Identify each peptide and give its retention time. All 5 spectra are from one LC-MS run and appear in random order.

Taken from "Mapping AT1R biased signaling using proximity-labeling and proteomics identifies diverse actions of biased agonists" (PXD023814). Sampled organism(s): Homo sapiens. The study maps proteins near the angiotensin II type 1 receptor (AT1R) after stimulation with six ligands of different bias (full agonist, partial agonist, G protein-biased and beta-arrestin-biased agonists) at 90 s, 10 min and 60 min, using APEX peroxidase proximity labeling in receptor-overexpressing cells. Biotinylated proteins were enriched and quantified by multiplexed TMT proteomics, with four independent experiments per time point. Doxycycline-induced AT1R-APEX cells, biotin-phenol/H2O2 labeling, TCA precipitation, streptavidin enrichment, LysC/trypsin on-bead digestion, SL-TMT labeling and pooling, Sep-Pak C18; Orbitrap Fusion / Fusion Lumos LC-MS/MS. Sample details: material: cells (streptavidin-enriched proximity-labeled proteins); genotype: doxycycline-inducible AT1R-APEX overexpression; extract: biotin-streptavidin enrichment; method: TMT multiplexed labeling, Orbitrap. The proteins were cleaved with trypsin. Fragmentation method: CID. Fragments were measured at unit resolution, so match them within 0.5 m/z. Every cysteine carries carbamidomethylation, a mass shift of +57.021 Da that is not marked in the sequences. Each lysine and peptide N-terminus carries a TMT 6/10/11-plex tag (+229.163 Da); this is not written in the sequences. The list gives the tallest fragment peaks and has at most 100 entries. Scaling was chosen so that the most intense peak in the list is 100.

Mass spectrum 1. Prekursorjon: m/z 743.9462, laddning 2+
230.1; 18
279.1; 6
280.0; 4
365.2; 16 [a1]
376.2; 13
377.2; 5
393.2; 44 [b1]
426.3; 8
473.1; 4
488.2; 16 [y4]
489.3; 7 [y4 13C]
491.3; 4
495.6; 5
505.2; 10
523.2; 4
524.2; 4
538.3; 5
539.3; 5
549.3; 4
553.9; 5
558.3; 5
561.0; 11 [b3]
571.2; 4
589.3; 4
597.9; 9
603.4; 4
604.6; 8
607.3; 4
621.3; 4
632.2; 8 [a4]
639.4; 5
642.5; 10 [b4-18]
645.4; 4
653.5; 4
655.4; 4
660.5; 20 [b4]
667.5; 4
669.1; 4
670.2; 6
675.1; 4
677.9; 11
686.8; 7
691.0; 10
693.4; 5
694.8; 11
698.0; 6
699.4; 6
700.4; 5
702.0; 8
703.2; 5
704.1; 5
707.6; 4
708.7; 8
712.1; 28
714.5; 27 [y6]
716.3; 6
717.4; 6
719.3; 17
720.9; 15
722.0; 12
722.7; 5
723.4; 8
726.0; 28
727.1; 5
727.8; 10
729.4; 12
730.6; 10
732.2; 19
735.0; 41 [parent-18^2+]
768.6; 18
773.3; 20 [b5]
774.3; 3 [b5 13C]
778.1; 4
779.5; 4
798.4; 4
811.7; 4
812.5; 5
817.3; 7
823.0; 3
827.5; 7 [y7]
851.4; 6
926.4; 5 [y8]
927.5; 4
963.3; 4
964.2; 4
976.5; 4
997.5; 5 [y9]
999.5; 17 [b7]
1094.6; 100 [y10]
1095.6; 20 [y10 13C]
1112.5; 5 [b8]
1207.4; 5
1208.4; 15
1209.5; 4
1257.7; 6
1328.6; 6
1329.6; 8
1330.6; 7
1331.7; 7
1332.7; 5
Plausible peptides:
1. YPAVLPEITVR (confidence 0.99)
RT (min): 63.6

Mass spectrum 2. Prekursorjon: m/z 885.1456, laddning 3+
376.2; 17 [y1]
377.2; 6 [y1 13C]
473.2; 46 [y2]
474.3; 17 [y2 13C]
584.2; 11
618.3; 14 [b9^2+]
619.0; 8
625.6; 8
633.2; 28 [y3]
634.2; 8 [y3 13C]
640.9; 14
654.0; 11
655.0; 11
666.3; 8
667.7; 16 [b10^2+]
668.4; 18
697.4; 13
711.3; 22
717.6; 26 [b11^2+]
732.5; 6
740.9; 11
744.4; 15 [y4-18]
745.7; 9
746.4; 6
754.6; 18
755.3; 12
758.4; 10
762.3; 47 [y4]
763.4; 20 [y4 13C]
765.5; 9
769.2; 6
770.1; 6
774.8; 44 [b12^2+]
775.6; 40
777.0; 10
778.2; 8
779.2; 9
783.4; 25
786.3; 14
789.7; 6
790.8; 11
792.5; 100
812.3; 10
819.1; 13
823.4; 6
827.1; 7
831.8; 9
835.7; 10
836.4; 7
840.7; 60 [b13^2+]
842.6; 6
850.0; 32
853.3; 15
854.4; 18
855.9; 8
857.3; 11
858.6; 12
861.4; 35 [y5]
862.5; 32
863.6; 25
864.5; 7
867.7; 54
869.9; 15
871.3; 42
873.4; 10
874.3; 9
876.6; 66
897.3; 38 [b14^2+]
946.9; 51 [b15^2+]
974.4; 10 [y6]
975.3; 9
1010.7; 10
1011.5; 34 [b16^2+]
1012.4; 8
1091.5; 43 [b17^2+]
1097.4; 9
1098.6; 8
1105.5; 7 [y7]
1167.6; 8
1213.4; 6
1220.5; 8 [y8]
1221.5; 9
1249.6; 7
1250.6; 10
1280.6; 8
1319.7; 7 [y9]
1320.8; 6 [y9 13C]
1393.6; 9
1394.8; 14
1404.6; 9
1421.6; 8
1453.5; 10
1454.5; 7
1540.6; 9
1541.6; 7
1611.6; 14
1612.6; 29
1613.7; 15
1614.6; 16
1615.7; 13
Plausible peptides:
1. NVQALTHNQVVDMLVECPK (confidence 0.99)
RT (min): 69.4

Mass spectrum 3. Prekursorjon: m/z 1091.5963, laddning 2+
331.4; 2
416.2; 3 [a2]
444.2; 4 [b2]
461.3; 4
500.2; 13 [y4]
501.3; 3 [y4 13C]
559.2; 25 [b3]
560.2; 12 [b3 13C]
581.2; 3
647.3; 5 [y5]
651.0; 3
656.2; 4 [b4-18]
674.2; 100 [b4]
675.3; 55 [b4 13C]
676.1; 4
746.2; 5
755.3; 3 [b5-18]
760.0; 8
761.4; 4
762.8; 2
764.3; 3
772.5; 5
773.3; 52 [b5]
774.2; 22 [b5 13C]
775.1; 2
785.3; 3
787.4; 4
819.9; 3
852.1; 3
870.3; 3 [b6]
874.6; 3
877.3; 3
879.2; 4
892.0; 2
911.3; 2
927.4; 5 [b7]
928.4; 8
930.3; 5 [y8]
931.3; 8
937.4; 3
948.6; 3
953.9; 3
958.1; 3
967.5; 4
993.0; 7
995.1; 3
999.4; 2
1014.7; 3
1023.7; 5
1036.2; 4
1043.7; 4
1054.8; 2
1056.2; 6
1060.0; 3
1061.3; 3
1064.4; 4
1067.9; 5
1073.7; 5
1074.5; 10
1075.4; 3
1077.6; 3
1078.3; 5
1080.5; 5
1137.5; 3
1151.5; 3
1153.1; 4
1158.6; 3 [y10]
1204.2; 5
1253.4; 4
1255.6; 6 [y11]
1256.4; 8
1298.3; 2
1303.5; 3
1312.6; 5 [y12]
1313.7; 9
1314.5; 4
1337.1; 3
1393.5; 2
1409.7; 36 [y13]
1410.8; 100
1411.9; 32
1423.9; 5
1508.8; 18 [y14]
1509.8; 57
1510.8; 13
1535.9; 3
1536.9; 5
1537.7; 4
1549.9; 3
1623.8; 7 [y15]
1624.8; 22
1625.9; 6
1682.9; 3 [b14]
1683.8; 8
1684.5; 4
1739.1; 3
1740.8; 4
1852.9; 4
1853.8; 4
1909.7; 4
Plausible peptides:
1. TLDDVPGPPMGILFPEVR (confidence 0.99)
RT (min): 93.0

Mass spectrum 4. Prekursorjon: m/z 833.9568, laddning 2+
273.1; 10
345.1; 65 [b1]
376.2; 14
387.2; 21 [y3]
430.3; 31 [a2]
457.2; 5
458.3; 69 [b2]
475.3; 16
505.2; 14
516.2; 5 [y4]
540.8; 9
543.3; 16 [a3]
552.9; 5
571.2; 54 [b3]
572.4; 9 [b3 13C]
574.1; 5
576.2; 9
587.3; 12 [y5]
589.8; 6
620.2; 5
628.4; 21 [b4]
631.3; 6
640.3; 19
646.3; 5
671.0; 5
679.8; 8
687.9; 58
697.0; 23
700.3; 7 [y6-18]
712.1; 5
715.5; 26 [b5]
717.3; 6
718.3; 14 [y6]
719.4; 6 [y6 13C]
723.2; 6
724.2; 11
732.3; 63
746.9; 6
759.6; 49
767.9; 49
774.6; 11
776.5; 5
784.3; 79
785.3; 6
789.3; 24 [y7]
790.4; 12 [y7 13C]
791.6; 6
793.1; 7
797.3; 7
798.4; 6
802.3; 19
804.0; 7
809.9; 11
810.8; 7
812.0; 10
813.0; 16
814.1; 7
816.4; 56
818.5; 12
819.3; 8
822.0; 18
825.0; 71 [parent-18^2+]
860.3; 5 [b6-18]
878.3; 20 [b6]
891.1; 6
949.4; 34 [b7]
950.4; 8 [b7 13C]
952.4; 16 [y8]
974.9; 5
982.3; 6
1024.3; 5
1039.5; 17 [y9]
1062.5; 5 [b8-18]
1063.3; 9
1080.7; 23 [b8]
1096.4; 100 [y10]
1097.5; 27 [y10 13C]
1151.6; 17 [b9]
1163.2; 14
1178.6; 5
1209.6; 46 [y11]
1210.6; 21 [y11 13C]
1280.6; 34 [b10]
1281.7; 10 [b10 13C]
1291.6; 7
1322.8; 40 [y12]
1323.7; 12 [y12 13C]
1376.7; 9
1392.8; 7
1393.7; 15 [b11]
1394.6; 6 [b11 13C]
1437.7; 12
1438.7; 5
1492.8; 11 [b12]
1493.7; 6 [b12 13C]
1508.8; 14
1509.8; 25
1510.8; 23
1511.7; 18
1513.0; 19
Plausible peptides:
1. DLIGSYAMAELVR (confidence 0.99)
RT (min): 73.2

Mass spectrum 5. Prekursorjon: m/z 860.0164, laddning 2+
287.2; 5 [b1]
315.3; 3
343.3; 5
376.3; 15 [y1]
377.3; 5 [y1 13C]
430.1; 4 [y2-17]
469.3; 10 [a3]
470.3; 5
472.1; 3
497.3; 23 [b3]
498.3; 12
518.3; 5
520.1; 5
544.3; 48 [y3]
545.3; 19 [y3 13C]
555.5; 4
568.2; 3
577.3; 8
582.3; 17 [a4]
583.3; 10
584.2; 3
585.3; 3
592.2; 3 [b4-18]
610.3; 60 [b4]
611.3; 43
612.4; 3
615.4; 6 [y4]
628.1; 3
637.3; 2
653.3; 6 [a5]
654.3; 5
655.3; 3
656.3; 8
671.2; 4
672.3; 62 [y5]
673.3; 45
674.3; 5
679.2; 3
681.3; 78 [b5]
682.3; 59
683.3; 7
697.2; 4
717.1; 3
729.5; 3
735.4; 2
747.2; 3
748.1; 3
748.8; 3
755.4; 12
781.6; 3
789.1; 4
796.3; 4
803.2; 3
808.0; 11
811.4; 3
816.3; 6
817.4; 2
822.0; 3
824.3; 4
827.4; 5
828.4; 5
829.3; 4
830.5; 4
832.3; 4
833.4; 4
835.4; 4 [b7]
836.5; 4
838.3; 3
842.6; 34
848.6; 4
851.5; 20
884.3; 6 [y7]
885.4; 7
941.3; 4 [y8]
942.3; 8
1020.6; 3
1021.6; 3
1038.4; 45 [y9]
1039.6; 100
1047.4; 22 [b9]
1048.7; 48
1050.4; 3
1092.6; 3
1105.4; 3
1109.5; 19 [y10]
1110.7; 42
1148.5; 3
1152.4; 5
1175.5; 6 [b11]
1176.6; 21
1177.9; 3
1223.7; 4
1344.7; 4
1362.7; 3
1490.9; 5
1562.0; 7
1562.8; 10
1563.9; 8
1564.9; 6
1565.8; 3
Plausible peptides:
1. GPLIAPGPDGAPAK (confidence 0.99)
RT (min): 41.4